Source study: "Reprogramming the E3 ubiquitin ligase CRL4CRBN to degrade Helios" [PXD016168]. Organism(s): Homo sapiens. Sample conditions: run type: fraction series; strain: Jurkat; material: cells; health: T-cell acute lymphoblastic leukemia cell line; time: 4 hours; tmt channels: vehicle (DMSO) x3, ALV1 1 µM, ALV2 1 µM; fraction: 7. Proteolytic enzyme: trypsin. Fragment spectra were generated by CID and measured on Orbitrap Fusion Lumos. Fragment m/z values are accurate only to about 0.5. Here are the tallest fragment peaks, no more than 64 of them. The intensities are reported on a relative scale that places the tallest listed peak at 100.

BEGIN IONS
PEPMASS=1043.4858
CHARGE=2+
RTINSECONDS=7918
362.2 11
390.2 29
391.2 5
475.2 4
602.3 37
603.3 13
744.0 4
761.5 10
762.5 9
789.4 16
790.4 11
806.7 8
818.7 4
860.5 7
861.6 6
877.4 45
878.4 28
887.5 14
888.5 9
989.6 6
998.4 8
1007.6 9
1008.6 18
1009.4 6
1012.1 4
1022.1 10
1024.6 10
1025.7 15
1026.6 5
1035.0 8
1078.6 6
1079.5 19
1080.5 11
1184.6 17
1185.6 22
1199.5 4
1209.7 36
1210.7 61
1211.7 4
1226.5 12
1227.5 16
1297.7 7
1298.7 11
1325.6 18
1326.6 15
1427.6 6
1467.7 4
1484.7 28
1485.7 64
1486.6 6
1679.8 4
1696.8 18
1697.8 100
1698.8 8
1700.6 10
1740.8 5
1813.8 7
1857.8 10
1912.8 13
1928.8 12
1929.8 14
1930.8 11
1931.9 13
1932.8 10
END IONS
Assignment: (tmt)-C(cam)PDC(cam)DMAFVTSGELVR (confident)
Molecular formula: C84[13C]4H141N22[15N]O29S3
Mass error: +1.8 ppm
Matched intensity: 48%
Backbone bonds with an ion: 7 of 15
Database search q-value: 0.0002
Taxon: Homo sapiens
Neutral mass: 2084.957 Da
Order taken from the database: P2-D3, C4-D5, T10-R16
Fragment assignments: {"1485.7": "a11", "877.4": "b5", "602.3": "b3", "1209.7": "y11", "390.2": "b1", "878.4": "b5 M+1", "1484.7": "y13", "1079.5": "b7", "1325.6": "b9", "1696.8": "y15", "1008.6": "b6", "1326.6": "b9 M+1", "603.3": "b3 M+1", "1226.5": "b8", "362.2": "a1", "1080.5": "b7 M+1", "761.5": "y7", "1007.6": "y9", "1297.7": "a9", "860.5": "y8", "1078.6": "y10", "989.6": "y9-18", "1009.4": "b6 M+1", "391.2": "b1 M+1", "1679.8": "y15-17", "1467.7": "y13-17"}